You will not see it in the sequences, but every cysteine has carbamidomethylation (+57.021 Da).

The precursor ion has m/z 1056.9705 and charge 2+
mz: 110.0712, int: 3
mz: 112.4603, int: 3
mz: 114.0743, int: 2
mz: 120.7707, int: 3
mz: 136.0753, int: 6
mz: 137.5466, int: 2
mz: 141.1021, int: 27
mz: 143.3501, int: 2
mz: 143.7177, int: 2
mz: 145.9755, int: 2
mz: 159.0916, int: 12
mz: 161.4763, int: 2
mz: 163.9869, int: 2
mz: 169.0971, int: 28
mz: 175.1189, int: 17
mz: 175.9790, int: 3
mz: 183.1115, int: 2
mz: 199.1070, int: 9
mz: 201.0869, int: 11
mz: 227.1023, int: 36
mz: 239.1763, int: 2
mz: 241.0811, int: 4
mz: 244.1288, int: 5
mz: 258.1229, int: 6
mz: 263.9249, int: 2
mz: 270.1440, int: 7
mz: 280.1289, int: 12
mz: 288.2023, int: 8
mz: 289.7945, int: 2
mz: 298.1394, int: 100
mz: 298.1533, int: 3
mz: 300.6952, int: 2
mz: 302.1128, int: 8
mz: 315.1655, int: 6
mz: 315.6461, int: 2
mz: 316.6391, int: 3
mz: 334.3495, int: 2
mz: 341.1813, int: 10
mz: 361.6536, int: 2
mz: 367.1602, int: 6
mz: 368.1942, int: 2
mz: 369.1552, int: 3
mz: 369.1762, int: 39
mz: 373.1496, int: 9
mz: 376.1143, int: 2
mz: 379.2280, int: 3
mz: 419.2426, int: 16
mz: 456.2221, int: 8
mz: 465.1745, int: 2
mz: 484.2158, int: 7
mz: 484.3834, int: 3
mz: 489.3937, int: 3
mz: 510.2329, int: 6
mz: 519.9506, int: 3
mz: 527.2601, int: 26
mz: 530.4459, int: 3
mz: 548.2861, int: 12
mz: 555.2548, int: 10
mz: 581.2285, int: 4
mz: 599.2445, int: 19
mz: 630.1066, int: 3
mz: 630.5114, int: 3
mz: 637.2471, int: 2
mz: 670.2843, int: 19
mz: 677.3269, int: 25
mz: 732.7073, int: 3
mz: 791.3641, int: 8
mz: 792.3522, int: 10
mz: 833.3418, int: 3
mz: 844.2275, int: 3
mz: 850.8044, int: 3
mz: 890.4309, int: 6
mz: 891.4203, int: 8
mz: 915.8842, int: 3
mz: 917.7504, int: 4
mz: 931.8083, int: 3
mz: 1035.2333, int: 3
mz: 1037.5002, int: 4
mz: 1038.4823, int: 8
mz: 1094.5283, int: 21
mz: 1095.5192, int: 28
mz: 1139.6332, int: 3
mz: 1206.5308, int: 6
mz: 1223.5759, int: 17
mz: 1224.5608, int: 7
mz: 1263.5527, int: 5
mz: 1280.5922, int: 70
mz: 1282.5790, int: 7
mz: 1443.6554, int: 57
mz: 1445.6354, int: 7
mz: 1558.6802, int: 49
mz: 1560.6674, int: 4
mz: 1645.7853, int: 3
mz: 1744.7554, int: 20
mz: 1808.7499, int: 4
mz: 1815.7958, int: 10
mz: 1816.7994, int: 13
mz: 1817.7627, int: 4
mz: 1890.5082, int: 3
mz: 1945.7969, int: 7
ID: APEAWDYGQGFVN[+0.9840]EEMIR
Confidence: good
Alternative assignments: none close
Modified residues: deamidation on N13 | Molecular formula: C94H133N23O31S | Monoisotopic mass: 2111.9259 Da | Intensity explained: 77% | Bond coverage: 16 of 17 | Protein match: NADH-cytochrome b5 reductase 3 (CYB5R3, P00387) | Neutral mass: 2111.926 Da
Ions assigned: Y immonium (136.08), a2 (141.10), W immonium (159.09), b2 (169.10), y1 (175.12), int PE-CO (199.11), int EA (201.09), int PE (227.10), int AW (258.12), a3 (270.14), b3-H2O (280.13), y2 (288.20), b3 (298.14), int WD (302.11), a4 (341.18), b4 (369.18), int AWD (373.15), y3 (419.24), int WDY (465.17), int PEAW (484.22), a5 (527.26), y4 (548.29), b5 (555.25), int PEAWD (599.24), b6 (670.28), y5 (677.33), y6 (792.35), b7 (833.34), y7 (891.42), y8 (1038.48), y9 (1095.52), y10-NH3 (1206.53), y10 (1223.58), y11-NH3 (1263.55), y11 (1280.59), y12 (1443.66), y13 (1558.68), y14 (1744.76), y15 (1815.80), y15 isotope (1816.80)

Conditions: Organism of origin: Homo sapiens. Sample details: clinical group: histologically normal; time: adult; material: testis; extract: basic reversed-phase peptide fractionation; method: basic reversed-phase fractionation, LTQ Orbitrap Elite; fraction: 05. The protease used was trypsin. These are HCD spectra.